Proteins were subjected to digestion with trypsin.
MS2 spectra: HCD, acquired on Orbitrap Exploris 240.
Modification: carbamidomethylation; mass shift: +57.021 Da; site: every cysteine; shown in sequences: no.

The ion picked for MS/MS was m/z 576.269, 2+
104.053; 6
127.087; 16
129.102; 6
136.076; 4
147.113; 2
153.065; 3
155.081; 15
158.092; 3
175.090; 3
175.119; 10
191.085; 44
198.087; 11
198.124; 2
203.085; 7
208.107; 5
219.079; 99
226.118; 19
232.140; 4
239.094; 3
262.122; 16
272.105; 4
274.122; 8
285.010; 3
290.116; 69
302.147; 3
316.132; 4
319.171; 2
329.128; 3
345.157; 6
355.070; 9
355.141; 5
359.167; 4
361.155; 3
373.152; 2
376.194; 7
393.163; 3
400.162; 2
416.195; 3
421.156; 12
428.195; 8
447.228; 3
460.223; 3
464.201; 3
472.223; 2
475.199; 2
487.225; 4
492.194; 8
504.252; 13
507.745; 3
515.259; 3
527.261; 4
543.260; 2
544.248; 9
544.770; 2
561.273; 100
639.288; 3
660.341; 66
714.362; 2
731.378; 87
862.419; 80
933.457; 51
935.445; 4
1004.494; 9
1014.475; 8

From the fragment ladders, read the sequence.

The 2+ precursor at m/z 576.269 corresponds to a neutral mass of 1150.523 Da.

Reading from the C-terminal end, the y series starts at water plus a proton (19.018):
y1 175.119: +156.101 = R
y3 319.171: +144.052 = a gap consistent with G + S
y4 376.194: +57.023 = G
y5 447.228: +71.034 = A
y6 504.252: +57.024 = G
y7 561.273: +57.021 = G
y8 660.341: +99.068 = V
y9 731.378: +71.037 = A
y10 862.419: +131.041 = M
y11 933.457: +71.038 = A
y12 1004.494: +71.037 = A
Gap from the last y ion to MH+: 147.04 = M(+15.99)

b ladder (N-terminus first), start = proton (1.007):
b2 219.079: +218.072 = a gap consistent with A + M(+15.99), or M + S
b3 290.116: +71.037 = A
b4 421.156: +131.040 = M
b5 492.194: +71.038 = A

That gives M[Oxidation]AAMAVGGAG[gap 144.052]R; these steps do not settle the rest.

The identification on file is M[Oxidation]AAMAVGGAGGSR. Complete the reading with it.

GS weighs 144.053, for the gap of 144.052.
The peptide's calculated mass is 1150.522 Da.

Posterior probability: 99%
Annotated peaks: 104.053: Imm-M, 155.081: b2-64, 158.092: y1-17, 175.090: internal-AM-28, 175.119: y1, 191.085: a2, 203.085: internal-AM, 219.079: b2, 226.118: b3-64, 262.122: a3, 272.105: b3-18, 274.122: internal-AAM, 290.116: b3, 302.147: y3-17, 319.171: y3, 345.157: internal-AAMA, 359.167: y4-17, 376.194: y4, 393.163: a4, 421.156: b4, 428.195: b5-64, 447.228: y5, 464.201: a5, 487.225: y6-17, 492.194: b5, 504.252: y6, 527.261: b6-64, 543.260: y7-18, 544.248: y7-17, 561.273: y7, 660.341: y8, 731.378: y9, 862.419: y10, 933.457: y11, 1004.494: y12